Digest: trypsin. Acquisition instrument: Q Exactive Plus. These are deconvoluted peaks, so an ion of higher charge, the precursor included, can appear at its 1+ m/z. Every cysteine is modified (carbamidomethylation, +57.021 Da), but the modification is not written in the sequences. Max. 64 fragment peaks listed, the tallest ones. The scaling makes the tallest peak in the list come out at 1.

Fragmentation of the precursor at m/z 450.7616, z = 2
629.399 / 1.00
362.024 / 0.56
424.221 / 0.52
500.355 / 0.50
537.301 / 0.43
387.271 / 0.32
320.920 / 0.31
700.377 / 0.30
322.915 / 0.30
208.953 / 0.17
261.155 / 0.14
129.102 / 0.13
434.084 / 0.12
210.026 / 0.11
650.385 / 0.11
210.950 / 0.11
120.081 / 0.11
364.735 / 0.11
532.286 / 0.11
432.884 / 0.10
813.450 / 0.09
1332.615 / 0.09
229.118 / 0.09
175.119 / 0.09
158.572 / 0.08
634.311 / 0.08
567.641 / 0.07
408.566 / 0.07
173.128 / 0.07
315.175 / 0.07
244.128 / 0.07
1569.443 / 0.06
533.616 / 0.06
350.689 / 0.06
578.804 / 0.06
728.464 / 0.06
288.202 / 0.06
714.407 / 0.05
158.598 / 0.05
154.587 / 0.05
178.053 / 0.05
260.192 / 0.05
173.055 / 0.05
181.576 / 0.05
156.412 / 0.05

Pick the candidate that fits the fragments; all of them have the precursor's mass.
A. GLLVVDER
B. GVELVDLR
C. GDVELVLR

Option C: GDVELVLR. Matches (b and y ions) = 1 for A, 2 for B and 8 for C.

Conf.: 99%
Ion assignments: 173.055 -> b2, 175.119 -> y1, 244.128 -> a3, 288.202 -> y2, 364.735 -> y6(2+), 387.271 -> y3, 500.355 -> y4, 629.399 -> y5, 728.464 -> y6